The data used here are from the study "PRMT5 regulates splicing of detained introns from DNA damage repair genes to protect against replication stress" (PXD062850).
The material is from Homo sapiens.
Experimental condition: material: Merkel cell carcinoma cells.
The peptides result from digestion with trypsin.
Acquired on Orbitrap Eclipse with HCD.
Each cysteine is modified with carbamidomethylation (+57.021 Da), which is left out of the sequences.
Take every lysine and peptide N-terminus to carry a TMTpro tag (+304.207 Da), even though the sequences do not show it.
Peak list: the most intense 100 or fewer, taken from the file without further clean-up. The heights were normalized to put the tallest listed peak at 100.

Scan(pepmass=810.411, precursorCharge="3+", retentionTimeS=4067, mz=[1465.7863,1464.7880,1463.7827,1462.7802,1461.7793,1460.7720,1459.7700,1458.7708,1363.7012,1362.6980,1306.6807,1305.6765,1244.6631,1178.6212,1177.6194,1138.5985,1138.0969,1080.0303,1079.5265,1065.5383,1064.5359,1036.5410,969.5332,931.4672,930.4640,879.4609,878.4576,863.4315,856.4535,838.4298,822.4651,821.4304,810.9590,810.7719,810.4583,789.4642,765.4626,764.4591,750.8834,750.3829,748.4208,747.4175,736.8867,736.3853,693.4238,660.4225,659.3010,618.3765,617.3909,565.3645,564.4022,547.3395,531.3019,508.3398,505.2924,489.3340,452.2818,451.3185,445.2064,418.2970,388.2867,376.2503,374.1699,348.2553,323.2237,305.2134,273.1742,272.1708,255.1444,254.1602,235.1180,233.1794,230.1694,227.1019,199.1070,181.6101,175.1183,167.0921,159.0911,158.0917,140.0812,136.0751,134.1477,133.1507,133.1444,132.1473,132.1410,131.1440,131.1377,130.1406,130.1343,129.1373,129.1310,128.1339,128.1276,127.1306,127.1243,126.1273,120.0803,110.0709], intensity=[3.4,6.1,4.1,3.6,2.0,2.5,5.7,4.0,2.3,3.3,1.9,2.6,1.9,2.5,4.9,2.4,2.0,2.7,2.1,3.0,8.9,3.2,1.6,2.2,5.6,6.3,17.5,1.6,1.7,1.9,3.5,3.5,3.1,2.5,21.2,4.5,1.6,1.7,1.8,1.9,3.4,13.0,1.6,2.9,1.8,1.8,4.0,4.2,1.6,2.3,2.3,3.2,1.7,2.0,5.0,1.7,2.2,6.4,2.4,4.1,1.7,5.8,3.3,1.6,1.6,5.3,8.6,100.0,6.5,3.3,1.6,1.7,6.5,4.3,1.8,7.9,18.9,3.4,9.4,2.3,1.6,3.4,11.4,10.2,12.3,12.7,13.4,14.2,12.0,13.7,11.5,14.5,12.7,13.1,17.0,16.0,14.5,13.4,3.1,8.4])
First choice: AELEMWLQGHPEFAVDPR (almost certain, 99%)
Mods: only the fixed ones | Share of listed intensity explained: 77% | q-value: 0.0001 | Protein match: Chromodomain-helicase-DNA-binding protein 8 (CHD8, Q9HCK8) | Organism: Homo sapiens | Precursor neutral mass: 2428.211 Da | Residues whose order the peaks leave open: P11-E12, F13-D16
Labelled peaks: 110.07 is H immonium, 120.08 is F immonium, 126.13 is reporter, 127.12 is reporter, 127.13 is reporter, 128.13 is reporter, 128.13 is reporter, 129.13 is reporter, 129.14 is reporter, 130.13 is reporter, 130.14 is reporter, 131.14 is reporter, 131.14 is reporter, 132.14 is reporter, 132.15 is reporter, 133.14 is reporter, 133.15 is reporter, 134.15 is reporter, 158.09 is y1-NH3+, 159.09 is W immonium, 175.12 is y1+, 199.11 is internal PE-CO, 227.10 is internal PE, 235.12 is internal HP, 254.16 is y2-H2O+, 255.14 is y2-NH3+, 272.17 is y2+, 273.17 is y2+ M+1, 305.21 is intact tag, 348.26 is a1+, 374.17 is internal LEM, 376.25 is b1+, 445.21 is internal PEFA, 505.29 is b2+, 618.38 is b3+, 659.30 is internal PEFAVD, 747.42 is b4+, 748.42 is b4+ M+1, 750.38 is b10++, 750.88 is b10++ M+1, 863.43 is b12++, 878.46 is b5+, 879.46 is b5+ M+1, 930.46 is y8+, 931.47 is y8+ M+1, 1036.54 is a6+, 1064.54 is b6+, 1065.54 is b6+ M+1, 1079.53 is b16++, 1080.03 is b16++ M+1, 1177.62 is b7+, 1178.62 is b7+ M+1, 1305.68 is b8+, 1306.68 is b8+ M+1, 1362.70 is b9+, 1363.70 is b9+ M+1